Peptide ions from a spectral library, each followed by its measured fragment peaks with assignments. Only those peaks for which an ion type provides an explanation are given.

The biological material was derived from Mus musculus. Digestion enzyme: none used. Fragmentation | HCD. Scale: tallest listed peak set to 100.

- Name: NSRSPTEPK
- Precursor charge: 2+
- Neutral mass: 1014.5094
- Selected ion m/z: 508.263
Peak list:
* 102.055 -> 1 immonium E
* 129.102 -> 23 y1-18
* 130.086 -> 3 y1-17
* 147.113 -> 14 y1
* 174.087 -> 1 a2
* 202.082 -> 1 b2
* 226.155 -> 23 y2-18
* 227.139 -> 2 y2-17
* 244.166 -> 100 y2
* 313.156 -> 1 b6-18^2
* 355.197 -> 6 y3-18
* 358.183 -> 5 b3
* 377.678 -> 2 b7-18^2
* 386.683 -> 1 b7^2
* 445.215 -> 3 b4
* 499.257 -> 7 parent-18^2
* 499.749 -> 7 parent-17^2
* 571.309 -> 1 y5
* 615.321 -> 2 a6
* 625.305 -> 3 b6-18
* 643.316 -> 7 b6
* 658.340 -> 2 y6
* 744.363 -> 13 a7
* 754.348 -> 3 b7-18
* 755.328 -> 2 b7-17
* 772.359 -> 66 b7
END
ID confidence: 0.99

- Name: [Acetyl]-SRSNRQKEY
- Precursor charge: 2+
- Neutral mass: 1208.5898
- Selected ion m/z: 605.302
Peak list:
* 130.050 -> 8 b1
* 286.151 -> 12 b2
* 293.113 -> 12 y2-18
* 322.168 -> 6 b5^2
* 386.196 -> 5 b6^2
* 450.244 -> 32 b7^2
* 505.760 -> 8 b8-18^2
* 506.252 -> 29 b8-17^2
* 514.766 -> 38 b8^2
* 596.298 -> 44 parent-18^2
* 596.789 -> 100 parent-17^2
* 626.301 -> 7 b5-17
* 643.327 -> 7 b5
* 754.360 -> 10 b6-17
* 771.387 -> 5 b6
* 882.454 -> 8 b7-17
* 924.454 -> 9 y7
END
ID confidence: 0.99

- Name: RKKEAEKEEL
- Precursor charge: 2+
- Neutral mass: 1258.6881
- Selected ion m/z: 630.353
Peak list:
* 132.102 -> 11 y1
* 241.082 -> 6 internal EE-18
* 243.134 -> 18 y2-18
* 259.093 -> 8 internal EE
* 435.762 -> 29 b7^2
* 491.279 -> 45 b8-18^2
* 500.284 -> 57 b8^2
* 518.284 -> 9 y4
* 542.342 -> 7 b4
* 555.800 -> 17 b9-18^2
* 564.805 -> 100 b9^2
* 613.380 -> 6 b5
* 621.348 -> 35 parent-18^2
* 742.422 -> 19 b6
* 870.517 -> 22 b7
* 999.561 -> 12 b8
END
ID confidence: 0.99